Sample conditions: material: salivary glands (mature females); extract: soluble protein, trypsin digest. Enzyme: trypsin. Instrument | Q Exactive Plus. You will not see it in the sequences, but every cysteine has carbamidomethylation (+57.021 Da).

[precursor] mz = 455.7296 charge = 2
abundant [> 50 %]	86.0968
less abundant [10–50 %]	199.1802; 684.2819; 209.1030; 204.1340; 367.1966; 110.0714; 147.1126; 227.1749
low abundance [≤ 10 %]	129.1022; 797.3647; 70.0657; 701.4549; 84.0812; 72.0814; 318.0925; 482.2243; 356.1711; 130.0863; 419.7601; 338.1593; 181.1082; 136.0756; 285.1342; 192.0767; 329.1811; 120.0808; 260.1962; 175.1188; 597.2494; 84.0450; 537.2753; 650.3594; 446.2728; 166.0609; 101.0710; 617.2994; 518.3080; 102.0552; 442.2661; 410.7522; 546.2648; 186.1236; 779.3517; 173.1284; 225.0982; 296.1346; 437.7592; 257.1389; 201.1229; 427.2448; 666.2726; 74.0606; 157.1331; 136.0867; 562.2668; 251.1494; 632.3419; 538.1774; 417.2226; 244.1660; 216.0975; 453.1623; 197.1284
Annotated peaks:
147.1126  y1 +K
204.1340  y2 +G
367.1966  y3 +Y
482.2243  y4 +D
597.2494  y5 +D
684.2819  y6 +S
797.3647  y7 +L
227.1749  b2 +LL
129.1022  y1-H2O
130.0863  y1-NH3
186.1236  y2-H2O
666.2726  y6-H2O
779.3517  y7-H2O
199.1802  a2
173.1284  internal LS-CO
201.1229  internal LS
318.0925  internal SDD
84.0812  imm. K-NH3
86.0968  imm. L/I
136.0756  imm. Y
Best match: LLSDDYGK
Estimated probability: 0.99
PTMs: none
Neutral mass: 909.445 Da
Looks chimeric with: AHSIQIIK [z=2] - b2 209.1030, y2 260.1962, b3 296.1346, b5 537.2753, b6 650.3594, y6 701.4549